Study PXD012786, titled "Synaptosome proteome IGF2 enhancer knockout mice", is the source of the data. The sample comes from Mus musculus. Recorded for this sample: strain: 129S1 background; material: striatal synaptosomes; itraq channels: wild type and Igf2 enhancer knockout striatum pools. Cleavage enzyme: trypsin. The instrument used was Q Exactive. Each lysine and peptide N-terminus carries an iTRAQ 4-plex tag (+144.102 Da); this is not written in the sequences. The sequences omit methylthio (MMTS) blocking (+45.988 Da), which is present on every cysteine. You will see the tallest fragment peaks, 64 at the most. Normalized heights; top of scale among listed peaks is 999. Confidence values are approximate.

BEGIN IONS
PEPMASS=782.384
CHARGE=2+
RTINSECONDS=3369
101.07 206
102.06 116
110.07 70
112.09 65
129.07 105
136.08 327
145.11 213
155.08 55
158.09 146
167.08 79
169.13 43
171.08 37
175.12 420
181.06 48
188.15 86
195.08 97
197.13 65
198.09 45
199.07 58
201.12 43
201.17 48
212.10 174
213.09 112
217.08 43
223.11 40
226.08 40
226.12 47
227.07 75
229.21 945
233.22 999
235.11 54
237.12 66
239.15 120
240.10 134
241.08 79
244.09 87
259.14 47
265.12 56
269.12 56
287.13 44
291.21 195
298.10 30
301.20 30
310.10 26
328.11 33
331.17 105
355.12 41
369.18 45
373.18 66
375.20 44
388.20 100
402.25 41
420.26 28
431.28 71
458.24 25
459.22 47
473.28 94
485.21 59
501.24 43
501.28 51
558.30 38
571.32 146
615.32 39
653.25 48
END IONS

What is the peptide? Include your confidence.
ADGLGGQADLM[Oxidation]AER (very strong, 99%)

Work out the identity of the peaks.
175.12 is y1; 145.11 is intact tag; 101.07 is imm(Q); 571.32 is y5-CH4SO; 158.09 is y1-NH3; 102.06 is imm(E); 331.17 is b2; 388.20 is b3; 473.28 is a4; 188.15 is a1; 112.09 is imm(R-NH3); 501.28 is b4; 375.20 is y3; 287.13 is y2-NH3; 615.32 is b6; 558.30 is b5; 458.24 is y4-CH4SO

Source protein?
Synaptic vesicle glycoprotein 2B (Sv2b, Q8BG39), residues 71 to 84.

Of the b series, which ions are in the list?
b2, b3, b4, b5 and b6.

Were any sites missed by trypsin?
There are none.

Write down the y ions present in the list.
y1 and y3.